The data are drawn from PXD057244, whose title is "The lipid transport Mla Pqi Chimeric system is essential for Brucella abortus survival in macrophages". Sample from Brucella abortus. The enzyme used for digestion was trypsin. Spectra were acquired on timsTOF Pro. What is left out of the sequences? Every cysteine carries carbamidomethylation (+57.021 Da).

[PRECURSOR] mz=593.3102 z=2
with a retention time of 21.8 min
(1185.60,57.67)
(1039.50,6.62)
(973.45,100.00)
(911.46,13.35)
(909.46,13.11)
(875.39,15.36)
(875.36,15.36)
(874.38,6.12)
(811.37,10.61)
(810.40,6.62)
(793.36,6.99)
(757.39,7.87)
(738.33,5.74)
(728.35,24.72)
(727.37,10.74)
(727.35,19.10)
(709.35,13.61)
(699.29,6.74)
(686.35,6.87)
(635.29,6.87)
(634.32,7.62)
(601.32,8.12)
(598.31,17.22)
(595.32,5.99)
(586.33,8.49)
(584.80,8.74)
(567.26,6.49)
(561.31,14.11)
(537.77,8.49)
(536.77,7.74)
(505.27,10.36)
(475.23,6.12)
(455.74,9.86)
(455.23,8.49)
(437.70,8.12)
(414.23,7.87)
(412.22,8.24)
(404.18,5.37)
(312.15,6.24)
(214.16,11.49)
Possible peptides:
1. LVVM(+15.99)EWHGAK (0.99)
Mods: oxidation on M4 | Theoretical neutral mass: 1184.6012 Da | Mass error: +3.9 ppm | Intensity explained: 43% | Organism: Brucella abortus | Order taken from the database: W6-H7, G8-A9
Annotation: 437.70 (y7^2) | 536.77 (y9^2) | 561.31 (precursor-CH4SO^2) | 584.80 (precursor-NH3^2) | 598.31 (y5) | 709.35 (y6-H2O) | 727.35 (y6) | 874.38 (y7) | 909.46 (y8-CH4SO) | 911.46 (b7) | 973.45 (y8) | 1039.50 (b9)